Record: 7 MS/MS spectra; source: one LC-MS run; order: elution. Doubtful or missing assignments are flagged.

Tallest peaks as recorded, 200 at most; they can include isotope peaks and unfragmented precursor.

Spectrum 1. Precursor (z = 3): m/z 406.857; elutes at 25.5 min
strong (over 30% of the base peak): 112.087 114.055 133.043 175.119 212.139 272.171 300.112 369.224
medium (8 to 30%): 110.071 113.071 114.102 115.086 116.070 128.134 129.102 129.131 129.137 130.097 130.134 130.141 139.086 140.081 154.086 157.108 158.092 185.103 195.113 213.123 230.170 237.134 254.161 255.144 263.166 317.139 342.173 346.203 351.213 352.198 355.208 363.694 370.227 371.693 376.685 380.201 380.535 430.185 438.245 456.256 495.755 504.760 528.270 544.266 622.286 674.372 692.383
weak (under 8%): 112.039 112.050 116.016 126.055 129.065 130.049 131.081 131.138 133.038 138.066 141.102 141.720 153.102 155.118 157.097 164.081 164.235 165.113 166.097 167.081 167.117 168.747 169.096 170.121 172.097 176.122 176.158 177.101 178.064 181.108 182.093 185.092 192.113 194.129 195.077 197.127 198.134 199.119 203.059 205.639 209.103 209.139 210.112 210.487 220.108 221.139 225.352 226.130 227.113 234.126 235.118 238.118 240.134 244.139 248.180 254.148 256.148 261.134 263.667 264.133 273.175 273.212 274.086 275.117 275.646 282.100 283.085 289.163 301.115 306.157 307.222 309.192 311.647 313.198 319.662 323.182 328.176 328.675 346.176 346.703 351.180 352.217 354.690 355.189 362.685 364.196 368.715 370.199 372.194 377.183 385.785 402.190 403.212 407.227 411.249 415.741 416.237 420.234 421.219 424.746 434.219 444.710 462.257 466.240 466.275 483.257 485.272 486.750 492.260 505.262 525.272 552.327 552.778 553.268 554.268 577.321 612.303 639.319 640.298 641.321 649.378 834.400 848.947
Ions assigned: imm. R-NH3 at 112.087, b1 at 114.055, reporter ion at 128.134, reporter ion at 129.131, reporter ion at 129.137, reporter ion at 130.134, reporter ion at 130.141, reporter ion at 131.138, imm. C(cam) at 133.043, y1-H2O at 157.108, y1-NH3 at 158.092, y1 at 175.119, y1 iso1 at 176.122, y2-H2O at 254.161, y2-NH3 at 255.144, y2-NH3 iso1 at 256.148, y2 at 272.171, y2 iso1 at 273.175, b2 at 274.086, b5++ at 342.173, y6-H3PO4++ at 346.203, y6-H3PO4++ iso1 at 346.703, y3-H2O at 351.213, y3-NH3 at 352.198, y3-H2O iso1 at 352.217, y3 at 369.224, y3 iso1 at 370.227, b6-H3PO4++ at 376.685, b6-H3PO4++ iso1 at 377.183, a3 at 402.190, b3 at 430.185, y4-H3PO4 at 438.245
Rank 1: [Acetyl]-AC[Carbamidomethyl]RPRS[Phospho]PPR
Match confidence: 0.99
Lower-ranked matches: -
PTMs: acetylation on the N-terminus, carbamidomethylation on C2 and phosphorylation on S6
Monoisotopic mass: 1217.5489 Da
Explained intensity: 41%
Cleavages seen: 7 of 8
Stretches of unproven order: P4-R5

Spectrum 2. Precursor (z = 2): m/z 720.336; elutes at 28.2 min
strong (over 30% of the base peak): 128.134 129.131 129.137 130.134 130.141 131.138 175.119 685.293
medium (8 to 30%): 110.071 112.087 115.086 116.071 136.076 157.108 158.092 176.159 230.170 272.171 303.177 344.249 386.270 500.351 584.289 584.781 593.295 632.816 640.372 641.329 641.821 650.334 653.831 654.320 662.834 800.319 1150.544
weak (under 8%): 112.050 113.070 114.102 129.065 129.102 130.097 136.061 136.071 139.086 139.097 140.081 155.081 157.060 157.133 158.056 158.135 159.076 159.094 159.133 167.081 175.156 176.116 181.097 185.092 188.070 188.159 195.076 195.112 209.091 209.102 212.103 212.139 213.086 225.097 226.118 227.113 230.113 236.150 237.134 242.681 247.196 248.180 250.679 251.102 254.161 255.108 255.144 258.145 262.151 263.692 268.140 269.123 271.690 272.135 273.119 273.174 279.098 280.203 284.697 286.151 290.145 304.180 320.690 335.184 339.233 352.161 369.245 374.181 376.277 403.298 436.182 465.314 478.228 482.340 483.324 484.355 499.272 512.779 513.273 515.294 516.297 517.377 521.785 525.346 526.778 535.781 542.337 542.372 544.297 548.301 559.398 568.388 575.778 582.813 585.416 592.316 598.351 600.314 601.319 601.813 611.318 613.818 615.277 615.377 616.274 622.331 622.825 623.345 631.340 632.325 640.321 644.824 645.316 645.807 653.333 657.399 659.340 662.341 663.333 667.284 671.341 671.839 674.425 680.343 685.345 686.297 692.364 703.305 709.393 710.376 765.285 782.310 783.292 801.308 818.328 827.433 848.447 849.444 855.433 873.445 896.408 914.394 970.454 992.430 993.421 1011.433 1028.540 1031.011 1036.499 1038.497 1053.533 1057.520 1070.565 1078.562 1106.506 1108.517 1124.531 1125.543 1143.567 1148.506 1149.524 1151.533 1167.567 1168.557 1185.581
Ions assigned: imm. R-NH3 at 112.087, reporter ion at 128.134, reporter ion at 129.131, reporter ion at 129.137, reporter ion at 130.134, reporter ion at 130.141, reporter ion at 131.138, imm. Y at 136.076, y1-H2O at 157.108, y1-NH3 at 158.092, y1-NH3 iso1 at 159.094, y1 at 175.119, cleaved tag at 230.170, y2-H2O at 272.135, y2-NH3 at 273.119, y2 at 290.145, b1 at 386.270, y3-NH3 at 436.182, b2-NH3 at 525.346, b6-H3PO4++ at 526.778, b2 at 542.372, b7-H3PO4++ at 584.289, y4 at 616.274, b3-NH3 at 640.372, b3 at 657.399, parent-H3PO4++ at 671.341, parent-H3PO4++ iso1 at 671.839, y5-H3PO4 at 685.293, y5-H3PO4 iso1 at 686.297, y6-H3PO4 at 800.319, b7-H3PO4 at 1167.567
Rank 1: [TMT6plex]-RRDS[Phospho]YYDR
Match confidence: 0.99
Lower-ranked matches: -
PTMs: a TMT 6/10/11-plex tag on the N-terminus and phosphorylation on S4
Monoisotopic mass: 1438.6557 Da
Explained intensity: 44%
Cleavages seen: 6 of 7
Stretches of unproven order: none

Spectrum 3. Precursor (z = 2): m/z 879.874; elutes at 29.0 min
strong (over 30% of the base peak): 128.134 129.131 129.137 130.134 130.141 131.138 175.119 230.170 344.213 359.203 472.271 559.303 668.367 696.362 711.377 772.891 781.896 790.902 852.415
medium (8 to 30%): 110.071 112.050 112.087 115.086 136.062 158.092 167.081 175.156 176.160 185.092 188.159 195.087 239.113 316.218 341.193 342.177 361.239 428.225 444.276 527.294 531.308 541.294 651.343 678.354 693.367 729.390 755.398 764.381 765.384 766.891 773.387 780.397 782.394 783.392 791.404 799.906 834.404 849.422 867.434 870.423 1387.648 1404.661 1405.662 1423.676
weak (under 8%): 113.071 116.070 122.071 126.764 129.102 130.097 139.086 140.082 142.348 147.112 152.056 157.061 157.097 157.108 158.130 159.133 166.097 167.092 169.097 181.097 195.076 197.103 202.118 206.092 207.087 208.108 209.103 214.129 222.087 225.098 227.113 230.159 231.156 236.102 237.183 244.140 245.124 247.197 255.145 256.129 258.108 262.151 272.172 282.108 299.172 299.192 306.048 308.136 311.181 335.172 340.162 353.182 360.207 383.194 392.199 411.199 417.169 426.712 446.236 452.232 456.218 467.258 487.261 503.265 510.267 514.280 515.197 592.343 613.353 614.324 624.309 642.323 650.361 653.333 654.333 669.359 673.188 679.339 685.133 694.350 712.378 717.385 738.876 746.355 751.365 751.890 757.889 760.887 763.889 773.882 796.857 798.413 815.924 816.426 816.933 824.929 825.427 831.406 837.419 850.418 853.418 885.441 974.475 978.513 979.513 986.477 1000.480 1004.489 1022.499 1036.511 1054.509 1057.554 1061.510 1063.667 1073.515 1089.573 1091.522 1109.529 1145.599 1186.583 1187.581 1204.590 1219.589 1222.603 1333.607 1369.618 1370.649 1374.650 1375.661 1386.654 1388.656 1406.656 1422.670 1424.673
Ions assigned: imm. H at 110.071, imm. R-NH3 at 112.087, reporter ion at 128.134, reporter ion at 129.131, reporter ion at 129.137, reporter ion at 130.134, reporter ion at 130.141, reporter ion at 131.138, int. PS-CO at 157.097, y1-H2O at 157.108, y1-NH3 at 158.092, int. PS-H2O at 167.081, y1 at 175.119, int. PS at 185.092, int. SH-CO at 197.103, int. SH-H2O at 207.087, int. SH at 225.098, cleaved tag at 230.170, y2-H2O at 244.140, y2-NH3 at 245.124, y2 at 262.151, a1 at 316.218, y3-H2O at 341.193, y3-NH3 at 342.177, b1 at 344.213, y3 at 359.203, y3 iso1 at 360.207, b6-H3PO4++ at 426.712, y4-H3PO4 at 428.225, a2 at 444.276, b2 at 472.271, y5-H3PO4 at 527.294, a3 at 531.308, b3-H2O at 541.294, b3 at 559.303, y6-H3PO4 at 614.324, a4 at 668.367, b4-H2O at 678.354, b4-NH3 at 679.339, b4 at 696.362, y7-H3PO4 at 711.377, y7-H3PO4 iso1 at 712.378, b6-H3PO4 at 852.415, b6-H3PO4 iso1 at 853.418
Rank 1: [TMT6plex]-NQSHSS[Phospho]PSVS[Phospho]PSR
Match confidence: 0.35
Lower-ranked matches: [TMT6plex]-NQSHS[Phospho]SPSVS[Phospho]PSR (0.25); [TMT6plex]-NQS[Phospho]HSSPSVS[Phospho]PSR (0.15); [TMT6plex]-NQSHS[Phospho]S[Phospho]PSVSPSR (0.05)

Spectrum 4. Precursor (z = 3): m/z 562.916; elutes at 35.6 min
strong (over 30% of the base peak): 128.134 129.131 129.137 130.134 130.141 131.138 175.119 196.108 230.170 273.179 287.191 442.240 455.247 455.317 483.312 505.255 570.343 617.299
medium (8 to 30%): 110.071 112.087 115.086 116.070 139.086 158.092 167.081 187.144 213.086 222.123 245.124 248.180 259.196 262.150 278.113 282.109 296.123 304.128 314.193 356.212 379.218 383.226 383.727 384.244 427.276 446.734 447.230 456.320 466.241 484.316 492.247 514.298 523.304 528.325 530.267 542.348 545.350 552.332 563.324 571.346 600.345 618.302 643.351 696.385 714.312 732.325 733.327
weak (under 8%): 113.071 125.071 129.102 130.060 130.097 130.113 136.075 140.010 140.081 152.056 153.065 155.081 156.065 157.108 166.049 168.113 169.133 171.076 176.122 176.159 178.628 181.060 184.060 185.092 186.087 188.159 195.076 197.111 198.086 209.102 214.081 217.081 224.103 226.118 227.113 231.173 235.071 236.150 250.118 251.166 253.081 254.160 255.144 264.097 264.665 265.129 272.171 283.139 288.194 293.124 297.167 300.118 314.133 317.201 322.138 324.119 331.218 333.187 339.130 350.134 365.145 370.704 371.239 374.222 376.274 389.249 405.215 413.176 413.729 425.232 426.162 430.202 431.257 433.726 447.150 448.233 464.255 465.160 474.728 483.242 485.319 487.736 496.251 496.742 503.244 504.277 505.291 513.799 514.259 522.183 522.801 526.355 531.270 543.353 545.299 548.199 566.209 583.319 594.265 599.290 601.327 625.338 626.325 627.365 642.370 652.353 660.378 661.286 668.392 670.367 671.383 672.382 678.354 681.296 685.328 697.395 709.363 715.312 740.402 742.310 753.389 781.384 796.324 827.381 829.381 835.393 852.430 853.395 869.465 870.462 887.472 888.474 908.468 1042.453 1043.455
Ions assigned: imm. R-NH3 at 112.087, reporter ion at 128.134, reporter ion at 129.131, reporter ion at 129.137, reporter ion at 130.134, reporter ion at 130.141, reporter ion at 131.138, y1-H2O at 157.108, y1-NH3 at 158.092, y1 at 175.119, y1 iso1 at 176.122, cleaved tag at 230.170, cleaved tag iso1 at 231.173, y2-NH3 at 245.124, a1 at 259.196, y2 at 262.150, int. PDS-H2O at 282.109, b1 at 287.191, b1 iso1 at 288.194, int. PDS at 300.118, y3 at 333.187, b2 at 384.244, y4-NH3 at 430.202, int. PDSM[Oxidation] at 447.150, y4 at 447.230, y4 iso1 at 448.233, a3 at 455.317, a3 iso1 at 456.320, b3 at 483.312, b3 iso1 at 484.316, b3 iso2 at 485.319, y5-CH4SO at 530.267, y5-CH4SO iso1 at 531.270, a4 at 542.348, a4 iso1 at 543.353, b4-H2O at 552.332, b4 at 570.343, b4 iso1 at 571.346, y5 at 594.265, y6-CH4SO at 617.299, y6-CH4SO iso1 at 618.302, b5 at 627.365, y6 at 681.296, b6-H3PO4 at 696.385, b6-H3PO4 iso1 at 697.395, y7-CH4SO at 732.325, y7-CH4SO iso1 at 733.327, y7 at 796.324, y8-CH4SO at 829.381, b8-H3PO4 at 908.468
Rank 1: [TMT6plex]-GPVSGS[Phospho]PDSM[Oxidation]NASR
Match confidence: 0.99
Lower-ranked matches: -
PTMs: a TMT 6/10/11-plex tag on the N-terminus, phosphorylation on S6 and oxidation on M10
Monoisotopic mass: 1685.7283 Da
Explained intensity: 47%
Cleavages seen: 12 of 13
Stretches of unproven order: S6-P7

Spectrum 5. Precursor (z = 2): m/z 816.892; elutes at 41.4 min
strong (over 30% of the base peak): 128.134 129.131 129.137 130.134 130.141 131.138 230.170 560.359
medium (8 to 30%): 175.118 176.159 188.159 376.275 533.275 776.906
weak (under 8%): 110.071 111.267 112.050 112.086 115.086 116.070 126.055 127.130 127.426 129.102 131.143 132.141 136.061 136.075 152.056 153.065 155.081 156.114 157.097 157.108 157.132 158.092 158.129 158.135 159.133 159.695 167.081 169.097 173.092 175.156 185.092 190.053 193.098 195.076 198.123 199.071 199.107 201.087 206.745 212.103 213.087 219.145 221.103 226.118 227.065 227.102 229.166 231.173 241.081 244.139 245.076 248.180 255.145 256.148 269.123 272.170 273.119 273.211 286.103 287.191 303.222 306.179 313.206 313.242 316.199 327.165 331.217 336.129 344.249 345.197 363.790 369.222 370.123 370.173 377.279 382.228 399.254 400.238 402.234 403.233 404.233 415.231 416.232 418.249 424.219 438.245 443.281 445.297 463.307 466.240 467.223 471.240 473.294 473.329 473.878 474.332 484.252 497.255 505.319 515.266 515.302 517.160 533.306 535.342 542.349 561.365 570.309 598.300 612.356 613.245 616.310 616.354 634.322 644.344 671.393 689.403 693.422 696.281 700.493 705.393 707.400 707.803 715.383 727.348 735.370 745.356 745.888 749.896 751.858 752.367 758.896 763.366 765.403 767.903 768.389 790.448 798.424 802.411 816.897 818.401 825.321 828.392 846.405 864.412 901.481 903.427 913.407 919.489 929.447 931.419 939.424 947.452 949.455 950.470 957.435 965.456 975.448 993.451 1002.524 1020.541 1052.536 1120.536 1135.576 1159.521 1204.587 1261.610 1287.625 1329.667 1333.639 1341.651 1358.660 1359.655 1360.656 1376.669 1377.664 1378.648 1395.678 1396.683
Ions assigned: reporter ion at 127.130, reporter ion at 128.134, reporter ion at 129.131, reporter ion at 129.137, reporter ion at 130.134, reporter ion at 130.141, reporter ion at 131.138, reporter ion at 131.143, reporter ion iso1 at 132.141, cleaved tag at 230.170, cleaved tag iso1 at 231.173, a1 at 303.222, b1 at 331.217, y1 at 376.275, y1 iso1 at 377.279, b2-H3PO4 at 400.238, y2-H2O at 445.297, y2 at 463.307, b3-H3PO4 at 515.266, y3-H2O at 542.349, y3 at 560.359, y3 iso1 at 561.365, b3 at 613.245, b4-H3PO4 at 616.310, y4-H2O at 671.393, y4 at 689.403, b4-H2O at 696.281, b5-H3PO4 at 745.356, parent-H3PO4++ at 767.903, y5 at 790.448, b5-H2O at 825.321, b6-H3PO4 at 846.405, y6-H2O at 901.481, y6 at 919.489, b7-H3PO4 at 975.448, y7-H2O at 1002.524, y7 at 1020.541, y8 at 1135.576, b9-H3PO4 at 1159.521, y9-H3PO4 at 1204.587
Rank 1: [TMT6plex]-TS[Phospho]DTETEPSK[TMT6plex]
Match confidence: 0.55
Lower-ranked matches: [TMT6plex]-TSDT[Phospho]ETEPSK[TMT6plex] (0.25); [TMT6plex]-TSDTET[Phospho]EPSK[TMT6plex] (0.15)

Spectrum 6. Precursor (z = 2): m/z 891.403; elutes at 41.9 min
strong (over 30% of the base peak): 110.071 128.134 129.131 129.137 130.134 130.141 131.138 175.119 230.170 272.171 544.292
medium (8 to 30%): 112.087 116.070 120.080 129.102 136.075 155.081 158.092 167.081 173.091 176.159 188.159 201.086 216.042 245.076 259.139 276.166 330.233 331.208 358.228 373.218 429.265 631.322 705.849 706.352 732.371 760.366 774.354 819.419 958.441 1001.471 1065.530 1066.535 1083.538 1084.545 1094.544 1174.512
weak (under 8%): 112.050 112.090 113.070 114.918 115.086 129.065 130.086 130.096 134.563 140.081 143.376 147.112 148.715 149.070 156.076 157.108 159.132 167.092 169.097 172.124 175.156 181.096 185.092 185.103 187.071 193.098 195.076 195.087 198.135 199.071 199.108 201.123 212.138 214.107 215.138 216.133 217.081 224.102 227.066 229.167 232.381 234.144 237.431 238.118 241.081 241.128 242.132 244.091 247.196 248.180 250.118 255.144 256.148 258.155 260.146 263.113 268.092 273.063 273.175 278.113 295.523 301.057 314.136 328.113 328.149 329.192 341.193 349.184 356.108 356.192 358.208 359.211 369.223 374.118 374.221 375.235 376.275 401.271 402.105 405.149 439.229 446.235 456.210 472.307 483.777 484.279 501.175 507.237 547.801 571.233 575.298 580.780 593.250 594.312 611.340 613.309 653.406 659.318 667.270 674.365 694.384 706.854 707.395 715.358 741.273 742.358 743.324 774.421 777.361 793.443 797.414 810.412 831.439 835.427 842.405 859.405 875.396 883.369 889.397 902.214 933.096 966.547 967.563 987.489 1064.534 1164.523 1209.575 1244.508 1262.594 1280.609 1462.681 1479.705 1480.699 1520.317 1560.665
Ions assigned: imm. R-NH3 at 112.087, reporter ion at 128.134, reporter ion at 129.131, reporter ion at 129.137, reporter ion at 130.134, reporter ion at 130.141, reporter ion at 131.138, imm. Y at 136.075, y1-H2O at 157.108, y1-NH3 at 158.092, y1 at 175.119, imm. Y(ph) at 216.042, cleaved tag at 230.170, y2-H2O at 258.155, y2-NH3 at 259.139, y2-NH3 iso1 at 260.146, y2 at 276.166, a1 at 330.233, y3-NH3 at 358.208, b1 at 358.228, y3 at 375.235, a2 at 401.271, int. TGY[Phospho] at 402.105, b2 at 429.265, int. TGY[Phospho]V at 501.175, b3 at 544.292, b4-H2O at 613.309, b4 at 631.322, a5 at 732.371, b5-H2O at 742.358, b5 at 760.366, y6 at 774.354, parent-H3PO4++ at 842.405, parent-CH4SO++ at 859.405, y7 at 875.396, b6-H2O at 889.397, y8-CH4SO at 958.441, b8-CH4SO at 1001.471, y10-CH4SO at 1174.512, b9-CH4SO at 1244.508
Rank 1: [TMT6plex]-QADSEM[Oxidation]TGY[Phospho]VVTR
Match confidence: 0.95
Lower-ranked matches: -
PTMs: a TMT 6/10/11-plex tag on the N-terminus, oxidation on M6 and phosphorylation on Y9
Monoisotopic mass: 1780.7906 Da
Explained intensity: 55%
Cleavages seen: 10 of 12
Stretches of unproven order: G8-V10

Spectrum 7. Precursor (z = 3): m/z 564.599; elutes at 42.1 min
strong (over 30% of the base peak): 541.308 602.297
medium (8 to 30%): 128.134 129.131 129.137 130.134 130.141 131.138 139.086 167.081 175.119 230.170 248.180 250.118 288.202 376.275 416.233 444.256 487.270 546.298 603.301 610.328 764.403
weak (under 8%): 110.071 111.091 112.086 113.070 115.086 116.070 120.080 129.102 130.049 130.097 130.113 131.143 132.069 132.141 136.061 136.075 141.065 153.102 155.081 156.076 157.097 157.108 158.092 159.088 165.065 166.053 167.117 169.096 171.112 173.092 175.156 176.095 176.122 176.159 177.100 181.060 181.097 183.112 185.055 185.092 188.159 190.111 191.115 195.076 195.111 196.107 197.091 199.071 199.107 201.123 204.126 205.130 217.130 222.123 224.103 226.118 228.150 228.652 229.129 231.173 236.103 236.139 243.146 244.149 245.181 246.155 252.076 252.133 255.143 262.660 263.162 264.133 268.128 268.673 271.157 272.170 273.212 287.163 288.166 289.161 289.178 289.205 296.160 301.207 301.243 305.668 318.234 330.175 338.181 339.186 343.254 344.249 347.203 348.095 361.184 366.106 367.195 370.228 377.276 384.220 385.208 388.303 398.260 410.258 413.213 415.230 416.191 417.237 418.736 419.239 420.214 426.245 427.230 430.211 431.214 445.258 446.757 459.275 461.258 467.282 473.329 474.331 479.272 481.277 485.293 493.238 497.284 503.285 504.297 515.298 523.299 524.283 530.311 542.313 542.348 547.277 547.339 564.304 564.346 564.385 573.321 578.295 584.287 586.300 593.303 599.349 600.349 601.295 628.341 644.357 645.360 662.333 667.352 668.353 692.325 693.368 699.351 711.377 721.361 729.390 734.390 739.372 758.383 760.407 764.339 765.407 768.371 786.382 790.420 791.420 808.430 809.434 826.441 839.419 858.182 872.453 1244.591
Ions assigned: imm. R-NH3 at 112.086, reporter ion at 128.134, reporter ion at 129.131, reporter ion at 129.137, reporter ion at 130.134, reporter ion at 130.141, reporter ion at 131.138, reporter ion at 131.143, reporter ion iso1 at 132.141, int. TA-H2O at 155.081, int. PS-CO at 157.097, y1-H2O at 157.108, y1-NH3 at 158.092, int. PS-H2O at 167.081, int. PP-CO at 167.117, int. PT-CO at 171.112, int. TA at 173.092, y1 at 175.119, y1 iso1 at 176.122, int. PT-H2O at 181.097, int. PS at 185.092, int. PP at 195.111, int. PT at 199.107, y2-NH3 at 229.129, cleaved tag at 230.170, cleaved tag iso1 at 231.173, y2 at 246.155, y5++ at 271.157, a1 at 273.212, int. PPT at 296.160, b1 at 301.207, y6-H3PO4++ at 305.668, y3-NH3 at 330.175, y3 at 347.203, int. PTS[Phospho]-H2O at 348.095, int. PTS[Phospho] at 366.106, int. PPTA at 367.195, b2 at 416.233, b2 iso1 at 417.237, y4-H2O at 426.245, y4-NH3 at 427.230, y4 at 444.256, y4 iso1 at 445.258, a3 at 459.275, b3 at 487.270, y5-H2O at 523.299, y5-NH3 at 524.283, y5 at 541.308, y5 iso1 at 542.313, b4-H2O at 584.287, b4 at 602.297, b4 iso1 at 603.301, y6-H3PO4 at 610.328, b5 at 699.351, y7-H3PO4 at 711.377, a6 at 758.383, b6-H2O at 768.371, b6 at 786.382, y8-H3PO4 at 808.430, y8-H3PO4 iso1 at 809.434
Rank 1: [TMT6plex]-ADADPSPTS[Phospho]PPTAR
Match confidence: 0.95
Lower-ranked matches: -
PTMs: a TMT 6/10/11-plex tag on the N-terminus and phosphorylation on S9
Monoisotopic mass: 1690.7766 Da
Explained intensity: 62%
Cleavages seen: 11 of 13
Stretches of unproven order: P7-S9

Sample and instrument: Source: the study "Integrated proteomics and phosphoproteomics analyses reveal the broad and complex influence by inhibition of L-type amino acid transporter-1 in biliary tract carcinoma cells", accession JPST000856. In terms of species, the sample is from Homo sapiens. Experimental condition: strain: KKU-100; material: biliary tract cancer cells; extract: IMAC phosphopeptide enrichment. The proteins had been digested by trypsin. Instrument | Q Exactive.